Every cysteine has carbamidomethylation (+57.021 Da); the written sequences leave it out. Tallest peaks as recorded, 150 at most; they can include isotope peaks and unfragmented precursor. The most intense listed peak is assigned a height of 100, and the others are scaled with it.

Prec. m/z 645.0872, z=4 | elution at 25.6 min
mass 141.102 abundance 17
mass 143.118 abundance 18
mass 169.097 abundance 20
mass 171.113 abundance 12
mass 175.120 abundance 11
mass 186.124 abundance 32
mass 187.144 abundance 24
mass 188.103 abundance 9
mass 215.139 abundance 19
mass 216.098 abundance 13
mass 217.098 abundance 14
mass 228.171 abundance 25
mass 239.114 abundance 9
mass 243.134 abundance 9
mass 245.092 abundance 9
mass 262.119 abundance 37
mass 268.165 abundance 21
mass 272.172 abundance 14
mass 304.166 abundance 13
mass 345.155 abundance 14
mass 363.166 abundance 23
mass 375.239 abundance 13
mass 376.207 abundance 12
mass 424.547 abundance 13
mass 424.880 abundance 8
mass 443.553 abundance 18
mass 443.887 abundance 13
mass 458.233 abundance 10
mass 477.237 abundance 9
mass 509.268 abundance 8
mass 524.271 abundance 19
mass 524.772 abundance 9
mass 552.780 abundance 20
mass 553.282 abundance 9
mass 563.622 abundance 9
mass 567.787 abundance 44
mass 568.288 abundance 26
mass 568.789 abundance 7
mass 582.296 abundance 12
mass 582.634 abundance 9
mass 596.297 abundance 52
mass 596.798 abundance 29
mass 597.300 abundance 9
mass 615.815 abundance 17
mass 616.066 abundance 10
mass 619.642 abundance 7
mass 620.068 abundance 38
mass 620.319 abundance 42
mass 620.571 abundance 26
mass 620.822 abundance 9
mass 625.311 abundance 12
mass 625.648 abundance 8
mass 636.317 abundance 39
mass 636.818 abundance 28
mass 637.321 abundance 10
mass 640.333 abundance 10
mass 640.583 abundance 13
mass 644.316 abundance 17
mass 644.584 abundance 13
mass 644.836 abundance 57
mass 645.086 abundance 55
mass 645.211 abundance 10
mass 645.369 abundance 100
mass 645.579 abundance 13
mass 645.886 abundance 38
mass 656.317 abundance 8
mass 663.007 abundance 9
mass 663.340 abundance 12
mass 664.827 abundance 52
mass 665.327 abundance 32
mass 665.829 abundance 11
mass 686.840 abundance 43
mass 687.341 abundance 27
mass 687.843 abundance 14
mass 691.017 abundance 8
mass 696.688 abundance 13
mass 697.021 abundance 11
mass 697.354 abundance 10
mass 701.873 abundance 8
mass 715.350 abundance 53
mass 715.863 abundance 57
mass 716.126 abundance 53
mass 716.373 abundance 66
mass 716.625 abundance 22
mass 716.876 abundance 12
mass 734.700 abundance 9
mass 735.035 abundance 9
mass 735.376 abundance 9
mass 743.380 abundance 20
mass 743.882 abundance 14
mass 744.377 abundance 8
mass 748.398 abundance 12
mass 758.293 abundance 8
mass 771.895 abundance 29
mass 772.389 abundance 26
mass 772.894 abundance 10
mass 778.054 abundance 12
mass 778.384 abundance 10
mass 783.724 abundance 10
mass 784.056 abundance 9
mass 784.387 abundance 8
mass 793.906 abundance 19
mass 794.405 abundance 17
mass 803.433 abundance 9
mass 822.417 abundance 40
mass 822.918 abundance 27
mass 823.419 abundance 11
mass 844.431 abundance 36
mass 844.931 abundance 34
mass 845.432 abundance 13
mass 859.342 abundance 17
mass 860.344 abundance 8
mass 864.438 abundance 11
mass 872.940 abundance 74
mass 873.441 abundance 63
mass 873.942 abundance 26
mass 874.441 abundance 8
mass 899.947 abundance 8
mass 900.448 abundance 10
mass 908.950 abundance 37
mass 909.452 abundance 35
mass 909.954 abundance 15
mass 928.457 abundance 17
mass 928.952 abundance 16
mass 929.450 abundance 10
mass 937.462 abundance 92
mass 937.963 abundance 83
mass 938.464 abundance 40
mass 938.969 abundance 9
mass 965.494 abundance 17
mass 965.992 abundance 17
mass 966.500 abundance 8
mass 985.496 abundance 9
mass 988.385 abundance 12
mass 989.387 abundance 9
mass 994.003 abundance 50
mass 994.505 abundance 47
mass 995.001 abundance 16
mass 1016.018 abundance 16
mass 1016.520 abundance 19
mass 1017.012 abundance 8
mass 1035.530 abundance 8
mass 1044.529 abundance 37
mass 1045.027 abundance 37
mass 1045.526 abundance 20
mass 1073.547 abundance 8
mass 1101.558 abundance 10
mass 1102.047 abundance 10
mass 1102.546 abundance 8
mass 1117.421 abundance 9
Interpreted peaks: no ion series assigned
Top candidate: unassigned
Measured neutral mass: 2576.320 Da

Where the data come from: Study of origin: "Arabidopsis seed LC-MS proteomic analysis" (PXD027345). Species: Arabidopsis thaliana. Conditions of this sample: strain: Columbia-0; material: germinating seeds; genotype: wild type; extract: total protein, chloroform/methanol precipitation, tryptic digest. The sample was digested using trypsin. The instrument was Q Exactive HF, and the fragmentation method was HCD.